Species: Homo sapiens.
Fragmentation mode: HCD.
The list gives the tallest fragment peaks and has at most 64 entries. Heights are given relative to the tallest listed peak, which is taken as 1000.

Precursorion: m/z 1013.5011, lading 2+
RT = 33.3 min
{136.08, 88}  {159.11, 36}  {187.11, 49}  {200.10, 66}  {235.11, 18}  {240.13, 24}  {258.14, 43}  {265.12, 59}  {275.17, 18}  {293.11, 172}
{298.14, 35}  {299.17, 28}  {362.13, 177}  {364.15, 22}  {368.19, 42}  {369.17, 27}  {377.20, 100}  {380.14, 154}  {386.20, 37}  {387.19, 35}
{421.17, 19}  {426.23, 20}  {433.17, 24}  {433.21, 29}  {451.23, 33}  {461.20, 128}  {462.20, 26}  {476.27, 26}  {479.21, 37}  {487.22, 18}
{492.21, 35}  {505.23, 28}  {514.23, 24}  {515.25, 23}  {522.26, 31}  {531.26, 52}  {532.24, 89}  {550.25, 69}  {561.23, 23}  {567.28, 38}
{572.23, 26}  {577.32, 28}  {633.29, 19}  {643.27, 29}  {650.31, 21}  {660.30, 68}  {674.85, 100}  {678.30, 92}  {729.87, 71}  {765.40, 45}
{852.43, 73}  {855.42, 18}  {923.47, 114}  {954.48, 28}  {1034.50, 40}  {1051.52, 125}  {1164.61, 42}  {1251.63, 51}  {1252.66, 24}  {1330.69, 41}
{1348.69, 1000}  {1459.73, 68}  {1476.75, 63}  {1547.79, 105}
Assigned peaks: 377.20 (y3), 476.27 (y4), 577.32 (y5), 765.40 (y7), 852.43 (y8), 923.47 (y9), 1051.52 (y10), 1164.61 (y11), 1251.63 (y12), 1348.69 (y13), 674.85 (y13^2), 1476.75 (y14), 1547.79 (y15), 293.11 (b2), 380.14 (b3), 479.21 (b4), 550.25 (b5), 258.14 (y2-H2O), 1034.50 (y10-NH3), 1330.69 (y13-H2O), 1459.73 (y14-NH3), 729.87 (y14-H2O^2), 362.13 (b3-H2O), 461.20 (b4-H2O), 532.24 (b5-H2O), 660.30 (b6-H2O), 265.12 (a2), 522.26 (a5), 159.11 (internal SV-CO), 187.11 (internal SV), 200.10 (internal AQ), 299.17 (internal VAQ), 386.20 (internal SVAQ), 387.19 (internal ESVA), 426.23 (internal QPSI), 136.08 (Imm-Y)
Best candidate: YESVAQPSIQASSTTVTEK
Confidence: 0.99
Runners-up: none in contention
PTMs: none
Formula: C86H140N22O34
Monoisotopic mass: 2024.9902 Da
Precursor mass error: -1.3 ppm
Residues the ladder does not order: Y1-E2, S13-T14, T17-K19